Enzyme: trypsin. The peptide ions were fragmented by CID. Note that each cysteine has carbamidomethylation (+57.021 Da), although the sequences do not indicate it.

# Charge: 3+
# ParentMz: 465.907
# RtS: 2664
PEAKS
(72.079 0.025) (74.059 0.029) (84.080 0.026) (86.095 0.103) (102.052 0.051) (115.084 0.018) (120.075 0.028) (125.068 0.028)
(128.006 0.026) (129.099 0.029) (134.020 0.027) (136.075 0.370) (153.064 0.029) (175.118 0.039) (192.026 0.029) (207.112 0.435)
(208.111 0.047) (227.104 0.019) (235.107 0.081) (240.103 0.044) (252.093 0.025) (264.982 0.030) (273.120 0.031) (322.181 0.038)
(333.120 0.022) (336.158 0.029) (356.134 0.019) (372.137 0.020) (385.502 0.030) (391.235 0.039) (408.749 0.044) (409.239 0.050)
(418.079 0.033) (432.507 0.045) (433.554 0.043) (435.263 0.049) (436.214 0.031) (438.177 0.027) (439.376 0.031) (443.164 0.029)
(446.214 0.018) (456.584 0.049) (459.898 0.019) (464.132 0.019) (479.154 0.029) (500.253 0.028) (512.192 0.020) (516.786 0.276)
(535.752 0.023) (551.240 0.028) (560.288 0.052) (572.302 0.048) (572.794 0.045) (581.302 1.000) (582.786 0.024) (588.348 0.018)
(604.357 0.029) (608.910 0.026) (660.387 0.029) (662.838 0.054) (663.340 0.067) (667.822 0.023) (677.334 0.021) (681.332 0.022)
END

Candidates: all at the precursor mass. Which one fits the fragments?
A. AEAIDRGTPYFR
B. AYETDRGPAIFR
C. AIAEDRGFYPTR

B, peptide AYETDRGPAIFR. Matched b and y fragment ions: 3 for A, 9 for B and 2 for C.

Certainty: very strong
Peaks accounted for:
m/z 74.059: T immonium
m/z 86.095: L/I immonium
m/z 136.075: Y immonium
m/z 175.118: y(1)
m/z 207.112: a(2)
m/z 235.107: b(2)
m/z 322.181: y(2)
m/z 336.158: a(3)
m/z 408.749: y(7)^2
m/z 435.263: y(3)
m/z 459.898: parent-18^3
m/z 516.786: y(9)^2
m/z 572.302: y(10)-18^2
m/z 572.794: y(10)-17^2
m/z 581.302: y(10)^2
m/z 660.387: y(6)
m/z 662.838: y(11)^2
m/z 663.340: y(11)^2 iso1